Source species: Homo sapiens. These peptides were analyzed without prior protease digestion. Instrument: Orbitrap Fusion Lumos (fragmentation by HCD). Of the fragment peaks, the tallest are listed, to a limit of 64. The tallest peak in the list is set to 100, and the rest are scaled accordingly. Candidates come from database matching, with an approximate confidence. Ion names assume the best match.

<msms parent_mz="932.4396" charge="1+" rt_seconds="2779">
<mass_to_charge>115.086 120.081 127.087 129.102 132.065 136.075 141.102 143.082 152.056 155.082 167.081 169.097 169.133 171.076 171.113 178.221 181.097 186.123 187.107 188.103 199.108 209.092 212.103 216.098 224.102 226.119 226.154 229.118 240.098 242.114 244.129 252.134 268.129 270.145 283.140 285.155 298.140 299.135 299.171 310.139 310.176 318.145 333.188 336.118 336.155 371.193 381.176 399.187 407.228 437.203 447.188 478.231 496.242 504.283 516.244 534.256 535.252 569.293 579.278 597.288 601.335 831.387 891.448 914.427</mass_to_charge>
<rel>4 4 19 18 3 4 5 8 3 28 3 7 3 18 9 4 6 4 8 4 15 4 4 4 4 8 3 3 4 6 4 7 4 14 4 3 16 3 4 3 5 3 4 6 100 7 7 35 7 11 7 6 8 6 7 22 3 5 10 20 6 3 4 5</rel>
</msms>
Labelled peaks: internal-PG-CO = 127.087 | imm. Y = 136.075 | internal-PA-CO = 141.102 | internal-PG = 155.082 | internal-PA = 169.097 | a2 = 171.113 | b2 = 199.108 | b3 = 270.145 | internal-PAE = 298.140 | y3-H2O = 318.145 | y3 = 336.155 | a4 = 371.193 | b4-H2O = 381.176 | b4 = 399.187 | y4 = 437.203 | b5-H2O = 478.231 | b5 = 496.242 | y5-H2O = 516.244 | y5 = 534.256 | a6 = 569.293 | b6-H2O = 579.278 | b6 = 597.288 | y8 = 831.387 | precursor-H2O = 914.427
Peptide call: TPAEPTPGY (very high)
Modified residues: none
Elemental formula: C42H61N9O15
Calculated monoisotopic mass: 931.4287 Da
Protein: Tuberin (TSC2, P49815)
Species: Homo sapiens
Neutral mass: 931.432 Da